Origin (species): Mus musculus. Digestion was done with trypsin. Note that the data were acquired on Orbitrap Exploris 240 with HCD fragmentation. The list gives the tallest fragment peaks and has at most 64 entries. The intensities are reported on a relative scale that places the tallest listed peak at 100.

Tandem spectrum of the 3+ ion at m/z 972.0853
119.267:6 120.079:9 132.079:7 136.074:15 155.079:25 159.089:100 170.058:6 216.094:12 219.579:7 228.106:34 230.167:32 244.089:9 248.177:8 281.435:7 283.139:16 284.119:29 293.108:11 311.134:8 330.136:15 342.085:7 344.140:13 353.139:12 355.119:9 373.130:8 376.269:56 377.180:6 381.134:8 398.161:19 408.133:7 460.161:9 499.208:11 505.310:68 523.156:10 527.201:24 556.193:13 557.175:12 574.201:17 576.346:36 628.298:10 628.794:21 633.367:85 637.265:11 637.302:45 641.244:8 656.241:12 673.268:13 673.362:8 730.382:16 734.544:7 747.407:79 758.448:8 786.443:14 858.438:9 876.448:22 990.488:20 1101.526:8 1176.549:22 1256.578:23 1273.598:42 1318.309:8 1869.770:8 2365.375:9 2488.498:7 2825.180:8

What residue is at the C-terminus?
K = lysine.

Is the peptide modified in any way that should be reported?
Yes, it carries a TMT 6/10/11-plex tag on K23.

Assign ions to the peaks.
376.269 -> y1 +K[TMT6plex] | 505.310 -> y2 +E | 576.346 -> y3 +A | 633.367 -> y4 +G | 747.407 -> y5 +N | 876.448 -> y6 +E | 990.488 -> y7 +N | 1176.549 -> y9 +GE | 1273.598 -> y10 +P | 637.302 -> y10^2 | 330.136 -> b3 +NSQ | 574.201 -> b5 +ED | 673.268 -> b6 +V | 730.382 -> y5-NH3 | 858.438 -> y6-H2O | 1101.526 -> y8-H2O | 1256.578 -> y10-NH3 | 628.298 -> y10-H2O^2 | 628.794 -> y10-NH3^2 | 556.193 -> b5-H2O | 557.175 -> b5-NH3 | 656.241 -> b6-NH3 | 155.079 -> internal PG | 216.094 -> internal SQ | 244.089 -> internal EN | 283.139 -> internal FY-CO | 284.119 -> internal PGE | 293.108 -> internal YE | 311.134 -> internal FY | 344.140 -> internal EDV | 355.119 -> internal QED-H2O | 373.130 -> internal QED | 398.161 -> internal PGEN | 408.133 -> internal YED | 460.161 -> internal SQED | 523.156 -> internal YEDD | 527.201 -> internal PGENE | 641.244 -> internal PGENEN | 120.079 -> immonium F | 136.074 -> immonium Y | 159.089 -> immonium W | 230.167 -> tag ion

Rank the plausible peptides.
NSQEDVFYEDDIWPGENENGAEK[TMT6plex] - 0.99

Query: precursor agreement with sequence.
The error is -15.1 ppm, given a calculated m/z of 972.0999.